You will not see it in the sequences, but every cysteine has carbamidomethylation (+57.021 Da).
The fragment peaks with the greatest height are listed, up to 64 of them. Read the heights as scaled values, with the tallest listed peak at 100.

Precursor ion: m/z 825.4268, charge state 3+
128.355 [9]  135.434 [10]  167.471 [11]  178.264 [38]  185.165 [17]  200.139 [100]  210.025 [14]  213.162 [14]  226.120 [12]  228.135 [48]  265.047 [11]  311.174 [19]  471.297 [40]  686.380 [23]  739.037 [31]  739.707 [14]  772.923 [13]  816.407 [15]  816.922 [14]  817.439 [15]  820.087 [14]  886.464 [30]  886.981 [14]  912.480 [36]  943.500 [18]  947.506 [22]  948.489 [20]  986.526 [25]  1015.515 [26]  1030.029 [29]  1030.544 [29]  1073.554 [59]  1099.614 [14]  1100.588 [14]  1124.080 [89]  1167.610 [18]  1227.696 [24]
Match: NLTSSSLNDISDKPEKDQLKNK, probability 90%
Modified residues: none
Theoretical neutral mass: 2473.2660 Da
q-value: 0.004
Organism: Mus musculus
Measured neutral mass: 2473.259 Da
Interpreted peaks: 200.14 a2 | 228.14 b2 | 311.17 b3-H2O | 886.46 y15²⁺ | 986.53 y17²⁺ | 1073.55 y19²⁺ | 1099.61 y9 | 1124.08 y20²⁺

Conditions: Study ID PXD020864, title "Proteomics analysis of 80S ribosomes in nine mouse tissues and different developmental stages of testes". Taxonomy: Mus musculus. Sample details: material: kidney; time: adult; extract: 80S ribosome (monosome) proteins. Protease used: trypsin. The instrument in this experiment was Orbitrap Fusion Lumos; ions were fragmented by HCD.